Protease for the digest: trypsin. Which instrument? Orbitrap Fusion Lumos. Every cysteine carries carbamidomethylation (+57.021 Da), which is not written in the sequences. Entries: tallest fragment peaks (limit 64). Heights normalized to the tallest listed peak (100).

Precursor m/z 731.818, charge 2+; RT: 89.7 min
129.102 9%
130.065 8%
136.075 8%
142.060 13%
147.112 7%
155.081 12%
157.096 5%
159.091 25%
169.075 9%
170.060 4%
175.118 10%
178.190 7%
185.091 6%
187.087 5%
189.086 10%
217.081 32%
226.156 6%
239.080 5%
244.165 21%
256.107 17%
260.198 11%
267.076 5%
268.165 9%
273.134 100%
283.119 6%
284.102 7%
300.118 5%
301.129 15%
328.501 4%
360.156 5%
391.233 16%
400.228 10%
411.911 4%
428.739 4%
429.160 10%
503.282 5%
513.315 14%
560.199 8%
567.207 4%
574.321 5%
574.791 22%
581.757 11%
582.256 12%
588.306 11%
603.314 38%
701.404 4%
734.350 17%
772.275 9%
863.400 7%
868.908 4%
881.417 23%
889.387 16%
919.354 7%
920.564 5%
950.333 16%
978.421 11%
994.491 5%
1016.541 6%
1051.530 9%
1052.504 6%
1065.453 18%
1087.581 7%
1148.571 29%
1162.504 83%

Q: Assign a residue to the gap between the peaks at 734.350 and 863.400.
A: Gap of 129.050 observed, consistent with residue mass 129.043 for glutamate (E).

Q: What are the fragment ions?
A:
147.11  y1 +K
244.17  y2 +P
391.23  y3 +F
603.31  y5 +PD
734.35  y6 +M
863.40  y7 +E
978.42  y8 +D
1065.45  y9 +S
1162.50  y10 +P
581.76  y10^2+
301.13  b2 +NW
129.10  y1-H2O
226.16  y2-H2O
283.12  b2-H2O
284.10  b2-NH3
273.13  a2
157.10  internal PS-CO
185.09  internal PS
300.12  internal PSD
360.16  internal PDF
429.16  internal PSDE
560.20  internal PSDEM
159.09  immonium W
582.26  y10^2+ isotope

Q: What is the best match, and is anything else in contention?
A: NWPSDEMPDFPK
Estimated probability: 0.99

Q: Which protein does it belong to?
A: Rho GTPase-activating protein 1 (ARHGAP1, Q07960), residues 32 to 43.